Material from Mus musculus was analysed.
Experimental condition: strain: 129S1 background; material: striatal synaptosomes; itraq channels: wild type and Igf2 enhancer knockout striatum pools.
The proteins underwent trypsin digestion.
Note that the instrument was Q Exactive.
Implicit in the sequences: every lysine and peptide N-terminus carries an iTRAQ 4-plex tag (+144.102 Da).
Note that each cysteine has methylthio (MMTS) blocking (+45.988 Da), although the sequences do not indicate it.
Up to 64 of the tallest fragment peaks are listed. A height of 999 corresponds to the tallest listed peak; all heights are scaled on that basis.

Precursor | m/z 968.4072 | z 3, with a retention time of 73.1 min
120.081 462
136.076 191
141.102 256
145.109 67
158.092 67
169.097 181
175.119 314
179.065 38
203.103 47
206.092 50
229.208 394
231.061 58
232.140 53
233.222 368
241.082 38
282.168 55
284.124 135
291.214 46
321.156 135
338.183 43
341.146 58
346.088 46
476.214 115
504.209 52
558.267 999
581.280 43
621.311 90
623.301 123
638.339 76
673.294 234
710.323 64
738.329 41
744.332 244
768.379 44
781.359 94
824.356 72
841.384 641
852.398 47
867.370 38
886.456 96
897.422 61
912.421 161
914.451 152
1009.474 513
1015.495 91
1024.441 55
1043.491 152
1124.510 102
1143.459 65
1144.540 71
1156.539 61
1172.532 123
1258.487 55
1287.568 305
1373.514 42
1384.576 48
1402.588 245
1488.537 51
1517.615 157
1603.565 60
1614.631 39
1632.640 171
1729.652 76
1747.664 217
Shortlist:
  SYSRFEEEDDDDDFPAPADGYYR (confident, 99%)
Molecular formula: C124[13C]3H171N30[15N]O48 | Calculated monoisotopic mass: 2902.1964 Da | Mass error: +1.2 ppm | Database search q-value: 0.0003 | Organism: Mus musculus
Peak assignments:
m/z 175.119: y1
m/z 338.183: y2
m/z 558.267: y4
m/z 673.294: y5
m/z 744.332: y6
m/z 841.384: y7
m/z 912.421: y8
m/z 1009.474: y9
m/z 1156.539: y10
m/z 232.140: b1
m/z 638.339: b4
m/z 914.451: b6
m/z 1043.491: b7
m/z 1172.532: b8
m/z 1287.568: b9
m/z 1402.588: b10
m/z 1517.615: b11
m/z 1632.640: b12
m/z 1747.664: b13
m/z 158.092: y1-NH3
m/z 321.156: y2-NH3
m/z 824.356: y7-NH3
m/z 621.311: b4-NH3
m/z 768.379: b5-NH3
m/z 897.422: b6-NH3
m/z 1384.576: b10-H2O
m/z 1614.631: b12-H2O
m/z 1729.652: b13-H2O
m/z 886.456: a6
m/z 1015.495: a7
m/z 1144.540: a8
m/z 141.102: PA-CO internal
m/z 169.097: PA internal
m/z 231.061: DD internal
m/z 284.124: PAD internal
m/z 341.146: PADG internal
m/z 346.088: DDD internal
m/z 504.209: PADGY internal
m/z 120.081: immonium F
m/z 136.076: immonium Y
m/z 145.109: intact tag